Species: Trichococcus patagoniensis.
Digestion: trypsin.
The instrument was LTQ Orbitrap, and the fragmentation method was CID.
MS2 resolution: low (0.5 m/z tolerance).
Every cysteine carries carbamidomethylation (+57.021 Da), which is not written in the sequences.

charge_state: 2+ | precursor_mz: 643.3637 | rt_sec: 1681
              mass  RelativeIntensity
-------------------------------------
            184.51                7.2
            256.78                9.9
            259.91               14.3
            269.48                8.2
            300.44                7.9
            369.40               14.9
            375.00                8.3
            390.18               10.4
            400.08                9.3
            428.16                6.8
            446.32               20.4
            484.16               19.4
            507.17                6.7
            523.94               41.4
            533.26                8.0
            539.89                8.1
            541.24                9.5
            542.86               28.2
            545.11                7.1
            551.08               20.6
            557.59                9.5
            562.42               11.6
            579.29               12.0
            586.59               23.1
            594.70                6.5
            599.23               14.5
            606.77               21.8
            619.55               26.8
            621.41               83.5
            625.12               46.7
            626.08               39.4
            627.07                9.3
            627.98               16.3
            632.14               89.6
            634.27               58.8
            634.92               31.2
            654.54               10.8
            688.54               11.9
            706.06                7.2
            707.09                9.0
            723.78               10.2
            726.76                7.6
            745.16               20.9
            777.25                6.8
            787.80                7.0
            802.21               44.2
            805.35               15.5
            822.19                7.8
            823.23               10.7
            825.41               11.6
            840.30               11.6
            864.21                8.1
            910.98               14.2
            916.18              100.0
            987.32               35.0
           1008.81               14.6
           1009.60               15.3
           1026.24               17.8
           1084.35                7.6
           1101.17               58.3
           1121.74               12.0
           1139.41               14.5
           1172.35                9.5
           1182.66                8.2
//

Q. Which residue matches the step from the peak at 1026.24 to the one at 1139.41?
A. The gap comes to 113.17. The residue that fits is leucine or isoleucine (L/I), residue mass 113.08.

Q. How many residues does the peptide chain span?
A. The peptide is 13 residues long.

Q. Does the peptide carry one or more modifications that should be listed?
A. No, nothing to report.

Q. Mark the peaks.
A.
259.91,y2
375.00,y3
545.11,y5
632.14,y6
745.16,y7
802.21,y8
916.18,y9
987.32,y10
1101.17,y11
551.08,y11²⁺
1172.35,y12
586.59,y12²⁺
484.16,b5
541.24,b6
840.30,b9
1026.24,b11
1139.41,b12
428.16,y4-H2O
1084.35,y11-NH3
523.94,b6-NH3
822.19,b9-H2O
823.23,b9-NH3
634.27,prec-H2O²⁺
634.92,prec-NH3²⁺

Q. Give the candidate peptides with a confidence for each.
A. IANANGLSVADLK
Confidence in the match: 99%

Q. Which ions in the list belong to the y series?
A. y2, y3, y5, y6, y7, y8, y9, y10, y11 and y12.

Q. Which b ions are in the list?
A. b5, b6, b9, b11 and b12.

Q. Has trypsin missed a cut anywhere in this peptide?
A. The peptide contains none.

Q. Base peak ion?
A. The annotation at m/z 916.18 is y9, which stands for the last 9 residues (NGLSVADLK), charge 1+.